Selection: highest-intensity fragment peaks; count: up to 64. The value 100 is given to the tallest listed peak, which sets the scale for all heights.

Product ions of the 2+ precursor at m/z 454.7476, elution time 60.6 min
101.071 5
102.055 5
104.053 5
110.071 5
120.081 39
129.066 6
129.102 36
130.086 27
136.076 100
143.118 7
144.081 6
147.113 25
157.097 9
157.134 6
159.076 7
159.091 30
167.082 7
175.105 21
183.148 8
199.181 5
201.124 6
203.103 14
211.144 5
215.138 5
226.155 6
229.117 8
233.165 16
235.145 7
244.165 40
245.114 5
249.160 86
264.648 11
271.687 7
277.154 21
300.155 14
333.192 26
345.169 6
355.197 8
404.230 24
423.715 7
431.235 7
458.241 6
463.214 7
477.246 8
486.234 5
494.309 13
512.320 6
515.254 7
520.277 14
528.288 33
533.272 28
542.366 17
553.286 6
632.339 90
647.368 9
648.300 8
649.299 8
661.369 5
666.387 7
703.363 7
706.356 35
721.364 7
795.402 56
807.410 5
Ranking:
* LYVEAWK	secure
Modified residues: none; Elemental formula: C45H65N9O11; Theoretical neutral mass: 907.4804 Da; Measured neutral mass: 907.481 Da; Order not shown by the fragments: none
Fragment matches:
m/z 102.055: imm(E)
m/z 129.102: y_1-H2O
m/z 130.086: y_1-NH3
m/z 136.076: imm(Y)
m/z 147.113: y_1
m/z 159.091: imm(W)
m/z 201.124: internal VE-CO
m/z 229.117: internal VE
m/z 249.160: a_2
m/z 277.154: b_2
m/z 300.155: internal VEA
m/z 333.192: y_2
m/z 404.230: y_3
m/z 486.234: internal VEAW
m/z 533.272: y_4
m/z 632.339: y_5
m/z 795.402: y_6

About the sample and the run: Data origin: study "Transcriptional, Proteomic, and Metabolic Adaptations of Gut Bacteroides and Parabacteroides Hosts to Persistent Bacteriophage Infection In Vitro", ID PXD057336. Proteins were cut into peptides with trypsin. Fragmentation: HCD; instrument: Orbitrap Exploris 480.